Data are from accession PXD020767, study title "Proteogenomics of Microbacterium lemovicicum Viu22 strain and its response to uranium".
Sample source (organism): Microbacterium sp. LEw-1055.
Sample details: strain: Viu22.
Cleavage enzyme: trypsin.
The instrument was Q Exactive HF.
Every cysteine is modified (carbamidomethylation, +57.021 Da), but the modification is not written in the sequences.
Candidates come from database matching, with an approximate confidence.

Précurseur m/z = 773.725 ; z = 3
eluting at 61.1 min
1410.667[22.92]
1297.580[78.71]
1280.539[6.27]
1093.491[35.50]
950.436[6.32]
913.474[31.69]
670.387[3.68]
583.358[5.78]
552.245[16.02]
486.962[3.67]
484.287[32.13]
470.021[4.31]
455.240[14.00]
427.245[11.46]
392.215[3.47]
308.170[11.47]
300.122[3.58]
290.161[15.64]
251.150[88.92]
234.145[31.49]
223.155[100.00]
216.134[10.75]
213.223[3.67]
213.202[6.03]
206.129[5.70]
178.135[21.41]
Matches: {"RLVDVSQDVIIREEDCGTSK": "90%"}
Modified residues: only the fixed ones
Molecular formula: C95H163N29O36S
Theoretical neutral mass: 2318.1536 Da
Cleavages seen: 7 of 19
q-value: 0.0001
Residues whose order the peaks leave open: R1-D4, Q7-D8, V9-D15, G17-T18, S19-K20
Matched peaks: 484.287 [b(4)], 913.474 [b(8)], 234.145 [y(2)], 552.245 [y(5)], 216.134 [y(2)-H2O], 583.358 [b(5)], 670.387 [b(6)], 392.215 [y(4)]